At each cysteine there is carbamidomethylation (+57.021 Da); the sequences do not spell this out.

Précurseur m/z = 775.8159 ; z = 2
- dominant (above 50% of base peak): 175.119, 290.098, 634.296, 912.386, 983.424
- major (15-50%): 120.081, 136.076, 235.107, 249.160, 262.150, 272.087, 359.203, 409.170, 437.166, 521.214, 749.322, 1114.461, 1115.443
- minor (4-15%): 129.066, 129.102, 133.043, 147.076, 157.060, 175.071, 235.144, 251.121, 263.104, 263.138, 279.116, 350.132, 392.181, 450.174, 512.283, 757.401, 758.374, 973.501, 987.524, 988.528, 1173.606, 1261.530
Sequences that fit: {"SSDFMAYDIACDR": "99%"}
Modifications: only the fixed ones | Molecular formula: C64H95N17O24S2 | Matched intensity: 79% | From protein: Attractin (ATRN, O75882) | Observed mass: 1549.617 Da | Residues whose order the peaks leave open: C11-D12
Fragment ions: [(983.424, "y8"), (912.386, "y7"), (290.098, "b3"), (175.119, "y1"), (634.296, "y5"), (749.322, "y6"), (1114.461, "y9"), (120.081, "F immonium"), (136.076, "Y immonium"), (272.087, "b3-H2O"), (521.214, "y4"), (437.166, "b4"), (409.170, "a4"), (235.107, "AY internal"), (133.043, "C(cam) immonium"), (350.132, "SDF internal"), (450.174, "y3"), (263.104, "DF internal"), (157.060, "b2-H2O"), (175.071, "b2"), (147.076, "a2"), (279.116, "FM internal"), (392.181, "YDI internal"), (1261.530, "y10"), (251.121, "FM-CO internal")]

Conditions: Sample from Homo sapiens. The study characterises the normal human urinary proteome and endogenous peptidome as a reference for biomarker discovery. Urine from six healthy individuals was separated by ultrafiltration into a protein fraction and an endogenous peptide fraction, which were each fractionated and analysed by LC-MS/MS in duplicate injections. These are HCD spectra.